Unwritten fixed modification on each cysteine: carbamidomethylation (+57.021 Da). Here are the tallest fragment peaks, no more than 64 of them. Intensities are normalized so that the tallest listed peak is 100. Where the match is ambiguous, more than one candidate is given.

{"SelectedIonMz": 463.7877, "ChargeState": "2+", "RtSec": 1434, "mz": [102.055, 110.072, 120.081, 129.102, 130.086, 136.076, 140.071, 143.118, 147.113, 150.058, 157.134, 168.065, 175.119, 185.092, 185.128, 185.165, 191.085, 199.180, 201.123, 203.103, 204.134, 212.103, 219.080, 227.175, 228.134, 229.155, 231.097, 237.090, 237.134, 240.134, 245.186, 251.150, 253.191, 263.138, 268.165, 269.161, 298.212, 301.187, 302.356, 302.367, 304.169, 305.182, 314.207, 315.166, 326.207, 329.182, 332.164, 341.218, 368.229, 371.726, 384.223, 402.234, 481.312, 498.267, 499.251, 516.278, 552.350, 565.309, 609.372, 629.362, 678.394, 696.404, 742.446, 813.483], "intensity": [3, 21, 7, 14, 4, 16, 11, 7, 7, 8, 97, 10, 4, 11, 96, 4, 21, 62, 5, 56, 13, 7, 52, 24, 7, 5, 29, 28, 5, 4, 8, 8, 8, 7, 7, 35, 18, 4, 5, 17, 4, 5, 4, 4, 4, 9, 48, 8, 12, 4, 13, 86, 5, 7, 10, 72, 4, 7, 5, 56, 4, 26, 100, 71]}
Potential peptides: {"IALINPTGK": "99%"}
Mods: none
Formula: C42H75N11O12
Theoretical neutral mass: 925.5597 Da
Explained intensity: 59%
Bonds covered: 8 of 8
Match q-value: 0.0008
Measured neutral mass: 925.561 Da
Order not shown by the fragments: none
Fragment ions: y1-H2O at 129.102, y1-NH3 at 130.086, y1 at 147.113, a2 at 157.134, b2 at 185.128, internal LI-CO at 199.180, y2 at 204.134, internal NP at 212.103, internal LI at 227.175, internal IN at 228.134, b3 at 298.212, y3 at 305.182, internal LIN at 341.218, y7++ at 371.726, y4-H2O at 384.223, y4 at 402.234, y5-H2O at 498.267, y5-NH3 at 499.251, y5 at 516.278, y6 at 629.362, y7 at 742.446, y8 at 813.483

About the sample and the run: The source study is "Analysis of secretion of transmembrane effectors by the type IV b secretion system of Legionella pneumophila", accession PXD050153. The origin of the sample is Legionella pneumophila. The proteins underwent trypsin digestion. MS/MS on Q Exactive, fragmentation by HCD.